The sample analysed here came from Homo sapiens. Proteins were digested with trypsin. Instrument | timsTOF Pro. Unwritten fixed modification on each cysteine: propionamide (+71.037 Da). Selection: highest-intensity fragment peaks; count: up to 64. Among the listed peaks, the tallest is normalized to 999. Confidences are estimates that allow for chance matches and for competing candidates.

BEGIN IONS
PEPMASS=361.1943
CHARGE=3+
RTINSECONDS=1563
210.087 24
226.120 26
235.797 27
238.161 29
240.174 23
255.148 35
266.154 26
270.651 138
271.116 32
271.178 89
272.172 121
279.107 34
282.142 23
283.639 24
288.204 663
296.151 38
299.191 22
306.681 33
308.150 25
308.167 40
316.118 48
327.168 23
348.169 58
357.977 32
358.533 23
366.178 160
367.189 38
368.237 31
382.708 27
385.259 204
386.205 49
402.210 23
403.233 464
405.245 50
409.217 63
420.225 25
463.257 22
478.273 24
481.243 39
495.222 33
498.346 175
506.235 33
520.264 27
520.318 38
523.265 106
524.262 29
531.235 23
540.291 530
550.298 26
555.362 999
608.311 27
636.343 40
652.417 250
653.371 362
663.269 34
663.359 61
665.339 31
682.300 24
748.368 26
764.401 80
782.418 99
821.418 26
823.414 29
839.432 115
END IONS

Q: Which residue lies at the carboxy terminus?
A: Arginine, R.

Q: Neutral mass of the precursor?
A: In daltons, 1080.561, from (m/z − 1.00728) × 3.

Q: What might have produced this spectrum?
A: LEGELHDLR (0.99)

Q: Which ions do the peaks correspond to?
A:
288.204  y2
403.233  y3
540.291  y4
270.651  y4^2
653.371  y5
782.418  y6
839.432  y7
420.225  y7^2
271.178  y2-NH3
386.205  y3-NH3
523.265  y4-NH3
636.343  y5-NH3
764.401  y6-H2O
382.708  y6-H2O^2
821.418  y7-H2O
282.142  b3-H2O
366.178  int LHD
495.222  int ELHD

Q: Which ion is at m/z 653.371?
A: Identity of m/z 653.371: y5 - the last 5 residues (LHDLR), charge 1+.